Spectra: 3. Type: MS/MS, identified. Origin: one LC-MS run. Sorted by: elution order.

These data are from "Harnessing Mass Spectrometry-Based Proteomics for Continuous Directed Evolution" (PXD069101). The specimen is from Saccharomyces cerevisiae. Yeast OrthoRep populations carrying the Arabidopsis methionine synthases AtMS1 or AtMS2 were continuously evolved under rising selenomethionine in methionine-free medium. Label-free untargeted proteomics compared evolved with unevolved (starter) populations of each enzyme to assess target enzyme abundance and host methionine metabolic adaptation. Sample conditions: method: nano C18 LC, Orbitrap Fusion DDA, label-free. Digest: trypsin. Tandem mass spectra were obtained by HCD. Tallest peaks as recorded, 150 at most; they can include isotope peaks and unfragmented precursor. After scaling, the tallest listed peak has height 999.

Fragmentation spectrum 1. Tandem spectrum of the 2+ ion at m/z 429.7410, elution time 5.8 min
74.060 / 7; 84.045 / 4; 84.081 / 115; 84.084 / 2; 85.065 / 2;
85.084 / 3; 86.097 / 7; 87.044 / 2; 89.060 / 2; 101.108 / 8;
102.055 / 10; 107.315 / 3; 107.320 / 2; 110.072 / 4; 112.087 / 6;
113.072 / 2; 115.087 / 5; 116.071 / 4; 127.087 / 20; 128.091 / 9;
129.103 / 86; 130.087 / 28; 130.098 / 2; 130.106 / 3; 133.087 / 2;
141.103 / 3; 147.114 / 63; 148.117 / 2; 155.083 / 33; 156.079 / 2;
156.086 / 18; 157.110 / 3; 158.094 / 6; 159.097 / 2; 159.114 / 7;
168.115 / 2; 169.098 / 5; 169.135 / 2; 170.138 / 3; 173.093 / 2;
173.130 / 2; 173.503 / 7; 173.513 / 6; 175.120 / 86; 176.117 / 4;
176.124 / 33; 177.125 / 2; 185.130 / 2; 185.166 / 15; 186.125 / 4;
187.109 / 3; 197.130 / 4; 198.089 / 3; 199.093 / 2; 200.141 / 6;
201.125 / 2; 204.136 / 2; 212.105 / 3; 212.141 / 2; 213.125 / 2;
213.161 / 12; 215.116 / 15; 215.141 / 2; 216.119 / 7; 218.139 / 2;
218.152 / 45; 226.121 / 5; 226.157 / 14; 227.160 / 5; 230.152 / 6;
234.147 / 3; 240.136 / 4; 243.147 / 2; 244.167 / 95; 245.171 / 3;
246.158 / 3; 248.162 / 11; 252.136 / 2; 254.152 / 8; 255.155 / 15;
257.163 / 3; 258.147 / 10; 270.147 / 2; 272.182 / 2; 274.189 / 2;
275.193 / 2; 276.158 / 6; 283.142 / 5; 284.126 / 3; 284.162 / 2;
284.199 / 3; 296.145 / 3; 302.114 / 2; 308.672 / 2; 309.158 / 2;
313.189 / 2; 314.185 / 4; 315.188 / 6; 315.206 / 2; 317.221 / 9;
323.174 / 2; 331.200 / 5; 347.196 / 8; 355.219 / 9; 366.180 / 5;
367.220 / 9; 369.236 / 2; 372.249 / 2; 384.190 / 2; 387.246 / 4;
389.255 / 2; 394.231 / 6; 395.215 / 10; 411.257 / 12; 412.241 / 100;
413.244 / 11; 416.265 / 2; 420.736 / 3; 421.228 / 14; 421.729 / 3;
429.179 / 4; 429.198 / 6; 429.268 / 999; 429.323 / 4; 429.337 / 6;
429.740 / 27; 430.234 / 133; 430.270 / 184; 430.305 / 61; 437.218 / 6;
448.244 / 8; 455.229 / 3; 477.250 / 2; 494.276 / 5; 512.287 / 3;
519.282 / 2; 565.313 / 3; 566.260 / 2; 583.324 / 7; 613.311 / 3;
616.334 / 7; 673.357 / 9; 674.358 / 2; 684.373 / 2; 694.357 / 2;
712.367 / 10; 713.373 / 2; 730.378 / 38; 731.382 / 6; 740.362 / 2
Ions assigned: y1 (147.114), y2 (276.158), y3 (347.196), y4 (448.244), y5 (519.282), y6 (616.334), y6^2+ (308.672), y7 (673.357), y8 (730.378), b2 (186.125), b3 (243.147), b6 (512.287), b7 (583.324), b8 (712.367), y1-18 (129.103), y1-17 (130.087), y2-18 (258.147), y4-18 (430.234), b2-18 (168.115), b2-17 (169.098), b3-17 (226.121), b4-17 (323.174), b6-18 (494.276), b7-18 (565.313), b8-18 (694.357), a1 (101.108), a8 (684.373), precursor-18^2+ (420.736), precursor-17^2+ (421.228), precursor^2+ (429.740), int GGP (212.105), int PAT-18 (252.136), int PAT (270.147), int GGPA (283.142), imm(T) (74.060), imm(E-18) (84.045), imm(K-17) (84.081), imm(E) (102.055), imm(K-17) isotope (85.084), y1-18 isotope (130.106), y1 isotope (148.117), precursor-17^2+ isotope (421.729), y7 isotope (674.358), b8 isotope (713.373), y8 isotope (731.382)
ID: KGGPATAEK [0.99]
Mass error: +7.9 ppm
Matched intensity: 24%
Backbone bonds with an ion: 8 of 8
Protein: 26S proteasome regulatory subunit 4 homolog (RPT2, P40327)
Taxon: Saccharomyces cerevisiae
Neutral mass: 857.467 Da

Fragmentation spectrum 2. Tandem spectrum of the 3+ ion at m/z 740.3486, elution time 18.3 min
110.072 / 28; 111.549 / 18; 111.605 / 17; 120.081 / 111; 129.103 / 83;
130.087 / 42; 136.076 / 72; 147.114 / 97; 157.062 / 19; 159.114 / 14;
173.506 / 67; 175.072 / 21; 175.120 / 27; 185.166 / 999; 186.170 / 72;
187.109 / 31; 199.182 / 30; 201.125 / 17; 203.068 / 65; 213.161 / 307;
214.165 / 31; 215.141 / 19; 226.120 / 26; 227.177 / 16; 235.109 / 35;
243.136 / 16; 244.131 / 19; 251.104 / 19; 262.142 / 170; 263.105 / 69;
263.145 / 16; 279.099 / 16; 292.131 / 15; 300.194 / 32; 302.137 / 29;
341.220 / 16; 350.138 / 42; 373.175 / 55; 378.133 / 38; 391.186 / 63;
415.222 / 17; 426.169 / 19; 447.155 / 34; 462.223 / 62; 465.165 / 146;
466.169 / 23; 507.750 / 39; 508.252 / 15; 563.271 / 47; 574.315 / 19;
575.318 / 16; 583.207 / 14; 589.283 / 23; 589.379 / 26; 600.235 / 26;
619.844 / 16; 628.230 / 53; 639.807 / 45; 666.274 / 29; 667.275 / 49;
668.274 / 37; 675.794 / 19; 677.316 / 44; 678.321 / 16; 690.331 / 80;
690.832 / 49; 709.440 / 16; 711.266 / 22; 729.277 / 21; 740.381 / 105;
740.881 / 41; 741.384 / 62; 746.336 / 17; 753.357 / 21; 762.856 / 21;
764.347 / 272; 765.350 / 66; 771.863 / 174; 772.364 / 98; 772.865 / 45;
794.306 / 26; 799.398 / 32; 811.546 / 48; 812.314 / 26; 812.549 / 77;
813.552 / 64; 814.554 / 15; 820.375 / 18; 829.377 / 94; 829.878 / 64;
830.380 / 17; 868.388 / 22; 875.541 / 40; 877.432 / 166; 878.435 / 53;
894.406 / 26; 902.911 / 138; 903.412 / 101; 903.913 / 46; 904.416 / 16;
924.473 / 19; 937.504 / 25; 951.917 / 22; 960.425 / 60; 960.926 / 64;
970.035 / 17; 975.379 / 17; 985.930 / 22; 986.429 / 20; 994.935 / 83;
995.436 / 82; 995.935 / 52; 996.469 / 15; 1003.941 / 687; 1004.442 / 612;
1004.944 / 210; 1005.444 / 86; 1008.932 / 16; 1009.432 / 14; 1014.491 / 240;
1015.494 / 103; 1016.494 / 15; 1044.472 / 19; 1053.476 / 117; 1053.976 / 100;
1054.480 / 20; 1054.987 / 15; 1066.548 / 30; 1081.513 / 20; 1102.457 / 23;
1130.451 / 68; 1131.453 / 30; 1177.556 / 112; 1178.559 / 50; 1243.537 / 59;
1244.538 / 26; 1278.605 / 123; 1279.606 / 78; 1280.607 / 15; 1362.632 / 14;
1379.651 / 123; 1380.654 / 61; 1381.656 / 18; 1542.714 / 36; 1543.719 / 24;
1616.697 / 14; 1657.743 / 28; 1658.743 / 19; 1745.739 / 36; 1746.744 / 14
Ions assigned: y1 (147.114), y2 (262.142), y3 (391.186), y4 (462.223), y5 (563.271), y7 (764.347), y8 (877.432), y9 (1014.491), y9^2+ (507.750), y10 (1177.556), y10^2+ (589.283), y11 (1278.605), y11^2+ (639.807), y12 (1379.651), y12^2+ (690.331), y14 (1657.743), y14^2+ (829.377), y15^2+ (902.911), y16^2+ (960.425), y17^2+ (1003.941), y18^2+ (1053.476), b2 (213.161), b3 (300.194), b4 (415.222), b6 (677.316), b13 (1542.714), b13^2+ (771.863), y1-18 (129.103), y1-17 (130.087), y2-18 (244.131), y3-18 (373.175), y7-18 (746.336), y12-17 (1362.632), y15-17^2+ (894.406), y16-17^2+ (951.917), y17-18^2+ (994.935), y18-18^2+ (1044.472), b13-18^2+ (762.856), b14-17^2+ (820.375), a2 (185.166), int VS-28 (159.114), int SD-28 (175.072), int VS (187.109), int IS (201.125), int SD (203.068), int DF-28 (235.109), int DY-28 (251.104), int DF (263.105), int DY (279.099), int VSD (302.137), int SDF (350.138), int DFD (378.133), int FDY (426.169), int SDFD (465.165), imm(H) (110.072), imm(F) (120.081), imm(Y) (136.076), a2 isotope (186.170), b2 isotope (214.165), y2 isotope (263.145), int SDFD isotope (466.169), y9^2+ isotope (508.252), b6 isotope (678.321), y12^2+ isotope (690.832), y7 isotope (765.350), b13^2+ isotope (772.364), b13^2+ 2nd isotope (772.865), y14^2+ isotope (829.878), y14^2+ 2nd isotope (830.380), y8 isotope (878.435), y15^2+ isotope (903.412), y15^2+ 2nd isotope (903.913), y15^2+ 3rd isotope (904.416), y16^2+ isotope (960.926), y17-18^2+ isotope (995.436), y17-18^2+ 2nd isotope (995.935), y17^2+ isotope (1004.442), y17^2+ 2nd isotope (1004.944), y17^2+ 3rd isotope (1005.444), y9 isotope (1015.494), y9 2nd isotope (1016.494), y18^2+ isotope (1053.976), y18^2+ 2nd isotope (1054.480), y18^2+ 3rd isotope (1054.987), y10 isotope (1178.559), y11 isotope (1279.606), y11 2nd isotope (1280.607), y12 isotope (1380.654), y12 2nd isotope (1381.656), b13 isotope (1543.719), y14 isotope (1658.743)
ID: IVSDFDYTTYHISNTAEDK [0.99]
Mass error: +7.8 ppm
Matched intensity: 82%
Backbone bonds with an ion: 18 of 18
Protein: Actin-related protein 2/3 complex subunit 2 (ARC35, P53731)
Taxon: Saccharomyces cerevisiae
Neutral mass: 2218.024 Da

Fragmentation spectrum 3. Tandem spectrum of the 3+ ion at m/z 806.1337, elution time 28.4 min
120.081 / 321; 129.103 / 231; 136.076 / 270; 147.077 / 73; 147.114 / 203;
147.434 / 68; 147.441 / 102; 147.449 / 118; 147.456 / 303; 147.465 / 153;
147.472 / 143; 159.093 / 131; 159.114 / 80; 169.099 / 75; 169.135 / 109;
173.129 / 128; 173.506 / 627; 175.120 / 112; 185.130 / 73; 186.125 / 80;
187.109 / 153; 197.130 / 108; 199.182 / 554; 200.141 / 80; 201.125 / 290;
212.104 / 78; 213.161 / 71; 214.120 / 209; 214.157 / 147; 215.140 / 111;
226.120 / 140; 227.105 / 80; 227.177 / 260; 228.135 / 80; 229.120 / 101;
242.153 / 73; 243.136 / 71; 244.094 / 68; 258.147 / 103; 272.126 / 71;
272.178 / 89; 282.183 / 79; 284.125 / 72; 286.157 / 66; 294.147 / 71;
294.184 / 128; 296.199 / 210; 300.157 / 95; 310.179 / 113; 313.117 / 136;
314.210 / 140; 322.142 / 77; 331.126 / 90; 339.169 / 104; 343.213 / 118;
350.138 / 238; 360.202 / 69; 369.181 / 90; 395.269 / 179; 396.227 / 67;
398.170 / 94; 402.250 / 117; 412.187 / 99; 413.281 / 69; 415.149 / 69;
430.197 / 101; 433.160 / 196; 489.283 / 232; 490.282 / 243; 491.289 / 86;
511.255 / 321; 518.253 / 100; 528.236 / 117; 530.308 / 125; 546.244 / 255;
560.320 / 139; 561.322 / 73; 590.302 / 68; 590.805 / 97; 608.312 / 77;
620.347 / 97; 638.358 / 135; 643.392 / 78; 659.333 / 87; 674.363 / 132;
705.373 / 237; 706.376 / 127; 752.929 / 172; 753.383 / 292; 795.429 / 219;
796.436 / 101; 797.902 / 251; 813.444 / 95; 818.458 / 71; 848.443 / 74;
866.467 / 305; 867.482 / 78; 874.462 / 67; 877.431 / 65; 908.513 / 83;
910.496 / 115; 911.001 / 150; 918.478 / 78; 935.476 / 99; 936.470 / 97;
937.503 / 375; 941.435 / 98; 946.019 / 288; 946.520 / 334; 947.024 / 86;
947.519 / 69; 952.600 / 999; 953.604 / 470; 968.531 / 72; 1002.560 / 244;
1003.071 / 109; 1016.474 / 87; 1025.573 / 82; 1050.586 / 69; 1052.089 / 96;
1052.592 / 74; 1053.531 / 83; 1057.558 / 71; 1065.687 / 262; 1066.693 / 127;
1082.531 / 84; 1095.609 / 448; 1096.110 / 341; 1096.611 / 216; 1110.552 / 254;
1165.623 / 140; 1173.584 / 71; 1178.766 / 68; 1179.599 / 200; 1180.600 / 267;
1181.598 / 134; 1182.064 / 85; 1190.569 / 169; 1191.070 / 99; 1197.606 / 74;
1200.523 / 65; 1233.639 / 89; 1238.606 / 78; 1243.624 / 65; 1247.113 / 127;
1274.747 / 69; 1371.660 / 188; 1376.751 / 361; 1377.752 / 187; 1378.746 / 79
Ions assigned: y1 (147.114), y2 (310.179), y7 (795.429), y8 (908.513), y13 (1376.751), y14^2+ (752.929), y17^2+ (910.496), y18^2+ (946.019), y19^2+ (1002.560), y20^2+ (1052.089), y21^2+ (1095.609), b2 (227.177), b3 (314.210), b4 (413.281), y1-18 (129.103), y2-17^2+ (147.077), y18-17^2+ (937.503), b3-18 (296.199), b4-18 (395.269), a2 (199.182), int GSL (258.147), int LAD (300.157), imm(Y) (136.076), y7 isotope (796.436), y17^2+ isotope (911.001), y18^2+ isotope (946.520), y18^2+ 2nd isotope (947.024), y18^2+ 3rd isotope (947.519), y20^2+ isotope (1052.592), y21^2+ isotope (1096.110), y21^2+ 2nd isotope (1096.611), y13 isotope (1377.752), y13 2nd isotope (1378.746)
ID: LISVLADSLKPNGSLIGLSDIYK [0.99]
Mass error: +6.9 ppm
Matched intensity: 29%
Backbone bonds with an ion: 11 of 22
Protein: Fe-S cluster assembly protein DRE2 (DRE2, P36152)
Taxon: Saccharomyces cerevisiae
Neutral mass: 2415.379 Da